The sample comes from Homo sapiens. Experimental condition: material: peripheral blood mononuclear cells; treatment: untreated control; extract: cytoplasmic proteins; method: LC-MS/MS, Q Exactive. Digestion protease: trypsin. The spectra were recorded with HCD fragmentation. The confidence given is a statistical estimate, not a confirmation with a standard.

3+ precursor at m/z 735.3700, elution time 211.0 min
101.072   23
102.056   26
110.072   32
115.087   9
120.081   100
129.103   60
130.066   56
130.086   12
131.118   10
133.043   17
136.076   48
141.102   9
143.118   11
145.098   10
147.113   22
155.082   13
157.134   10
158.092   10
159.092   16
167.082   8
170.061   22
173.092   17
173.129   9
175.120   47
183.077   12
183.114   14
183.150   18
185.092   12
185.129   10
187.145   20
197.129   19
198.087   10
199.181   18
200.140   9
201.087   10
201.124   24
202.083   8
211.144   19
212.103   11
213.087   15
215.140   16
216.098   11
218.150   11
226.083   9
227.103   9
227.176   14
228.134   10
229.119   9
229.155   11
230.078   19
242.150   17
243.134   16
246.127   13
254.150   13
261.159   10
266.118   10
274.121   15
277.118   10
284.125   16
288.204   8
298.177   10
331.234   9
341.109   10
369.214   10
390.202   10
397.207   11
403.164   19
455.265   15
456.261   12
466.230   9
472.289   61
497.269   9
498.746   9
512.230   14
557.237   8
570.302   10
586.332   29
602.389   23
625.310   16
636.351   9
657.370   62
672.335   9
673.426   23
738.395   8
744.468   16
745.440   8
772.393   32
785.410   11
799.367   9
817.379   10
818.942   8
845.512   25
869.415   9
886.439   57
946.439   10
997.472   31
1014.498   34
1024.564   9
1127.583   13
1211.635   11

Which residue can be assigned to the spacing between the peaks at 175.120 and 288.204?
The spacing of 113.084 matches leucine or isoleucine (L/I), whose residue mass is 113.084.

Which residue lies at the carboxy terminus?
Arginine, R.

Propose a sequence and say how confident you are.
EATLC[Carbamidomethyl]LEFLLQNDANPSIR
Conf.: very high

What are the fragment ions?
120.081 immonium F; 657.370 y6; 472.289 y4; 886.439 y8; 175.120 y1; 1014.498 y9; 772.393 y7; 997.472 y9-NH3; 586.332 y5; 102.056 a1; 101.072 immonium Q; 403.164 internal C[Carbamidomethyl]LE; 173.092 a2; 133.043 immonium C(cam); 284.125 b3-H2O; 455.265 y4-NH3; 1127.583 y10; 183.077 b2-H2O; 397.207 b4-H2O; 298.177 internal PSI; 201.087 b2; 946.439 b8-H2O; 817.379 b7; 228.134 y4-NH3++; 390.202 internal LEF; 158.092 y1-NH3; 799.367 b7-H2O; 498.746 y9-H2O++; 869.415 y8-NH3; 288.204 y2; 557.237 b5-H2O

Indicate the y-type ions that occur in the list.
y1, y2, y4, y5, y6, y7, y8, y9 and y10.

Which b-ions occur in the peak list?
b2 and b7.